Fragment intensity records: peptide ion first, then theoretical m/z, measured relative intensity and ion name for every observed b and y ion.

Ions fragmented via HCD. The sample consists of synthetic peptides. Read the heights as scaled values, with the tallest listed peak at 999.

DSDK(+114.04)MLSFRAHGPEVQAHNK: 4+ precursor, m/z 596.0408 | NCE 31
147.113	390	y1
203.066	509	b2
261.156	819	y2
318.093	90	b3
348.693	110	y6++
398.215	400	y3
413.214	100	y7++
461.741	350	y8++
469.252	559	y4
490.251	629	y9++
526.603	430	y14+++
558.781	360	y10++
560.231	110	b4
562.595	290	b14+++
564.297	599	y15+++
597.310	629	y5
607.977	899	y16+++
633.301	100	b10++
672.350	130	y12++
688.690	470	y17+++
696.379	470	y6
701.830	350	b11++
727.032	999	y18+++
730.341	380	b12++
745.884	160	y13++
756.043	230	y19+++
789.400	819	y14++
825.421	200	y7
843.389	360	b14++
845.942	340	y15++
911.462	350	y16++
922.474	150	y8
979.496	180	y9
992.471	200	b17++

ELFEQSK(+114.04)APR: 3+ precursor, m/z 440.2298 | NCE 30
136.589	20	y2++
175.119	210	y1
243.134	70	b2
272.172	749	y2
293.177	100	y4++
336.693	200	y5++
343.209	999	y3
390.202	50	b3
400.722	80	y6++
465.244	60	y7++
538.778	130	y8++
585.347	280	y4
672.379	589	y5
800.437	450	y6
929.480	110	y7

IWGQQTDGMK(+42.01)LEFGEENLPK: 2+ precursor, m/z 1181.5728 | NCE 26
147.113	130	y1
244.166	999	y2
300.171	190	b2
471.293	150	y4
600.335	180	y5
613.309	150	b5
786.399	639	y7
933.468	669	y8
1031.991	170	y18++
1062.510	949	y9
1125.031	220	y19++
1175.594	779	y10
1345.700	529	y11
1533.762	509	y13
1648.789	370	y14
1749.836	130	y15

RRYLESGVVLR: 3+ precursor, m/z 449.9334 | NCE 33
157.108	100	b2++
175.119	859	y1
238.640	60	b3++
243.674	20	y4++
288.203	260	y2
295.182	50	b4++
313.210	30	b2
359.703	260	b5++
387.271	639	y3
403.219	60	b6++
431.730	250	b7++
481.264	999	b8++
486.340	220	y4
530.799	969	b9++
543.361	559	y5
587.341	280	b10++
596.346	230	y10++
630.393	889	y6
759.436	240	y7
862.453	50	b7
872.520	70	y8
961.521	100	b8
1035.583	80	y9
1060.590	30	b9

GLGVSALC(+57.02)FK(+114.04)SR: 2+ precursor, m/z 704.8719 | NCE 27
171.113	50	b2
175.119	40	y1
228.134	240	b3
262.151	90	y2
327.203	120	b4
414.235	50	b5
462.740	40	y6++
485.272	70	b6
498.258	20	y7++
504.289	100	y3
541.774	130	y8++
591.308	70	y9++
598.356	50	b7
619.819	180	y10++
651.357	180	y4
676.361	50	y11++
758.387	20	b8
811.388	549	y5
905.455	10	b9
924.472	440	y6
995.509	310	y7
1082.541	999	y8
1147.593	30	b10
1181.609	30	y9
1234.625	10	b11
1238.631	90	y10

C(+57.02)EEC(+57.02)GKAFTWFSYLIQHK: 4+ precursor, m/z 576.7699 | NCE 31
147.113	220	y1
263.161	70	y4++
284.172	599	y2
290.081	320	b2
319.703	210	y5++
401.235	260	y6++
412.230	310	y3
418.157	60	b7++
419.123	220	b3
444.751	220	y7++
491.691	90	b8++
518.285	140	y8++
525.314	989	y4
542.215	140	b9++
579.154	80	b4
611.324	90	y9++
635.255	180	b10++
638.398	919	y5
661.848	50	y10++
672.333	30	y16+++
708.789	60	b11++
752.305	70	b12++
764.270	30	b6
801.462	539	y6
835.307	70	b7
888.494	999	y7
982.376	110	b8
1035.562	210	y8
1083.423	290	b9
1269.503	50	b10

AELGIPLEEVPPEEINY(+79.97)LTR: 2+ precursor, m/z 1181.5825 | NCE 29
201.087	40	b2
314.171	50	b3
371.193	220	b4
484.277	70	b5
632.280	10	y4
656.303	100	y10++
694.413	20	b7
746.323	10	y5
859.407	20	y6
939.948	80	y15++
952.499	20	b9
988.450	10	y7
1051.567	70	b10
1117.493	40	y8
1214.545	100	y9
1311.598	999	y10
1410.667	70	y11
1539.709	10	y12
1668.752	10	y13
1878.888	170	y15

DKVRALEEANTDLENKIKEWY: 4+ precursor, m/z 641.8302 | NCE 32
182.081	999	y1
244.129	105	b2
342.214	131	b6++
368.160	263	y2
406.735	237	b7++
433.742	79	y6++
471.256	315	b8++
490.764	210	y7++
506.775	237	b9++
555.285	105	y8++
563.796	263	b10++
570.336	105	b5
611.827	289	y9++
614.320	184	b11++
625.298	263	y4
669.340	158	y10++
671.833	815	b12++
683.420	105	b6
719.864	263	y11++
728.376	105	b13++
733.053	79	b19+++
738.382	289	y5
741.374	184	y18+++
774.397	579	y19+++
776.886	289	y12++
812.462	263	b7
866.477	105	y6
876.926	105	y14++
941.505	184	b8
970.508	105	b17++
980.520	131	y7
1109.563	105	y8
1111.558	131	y18++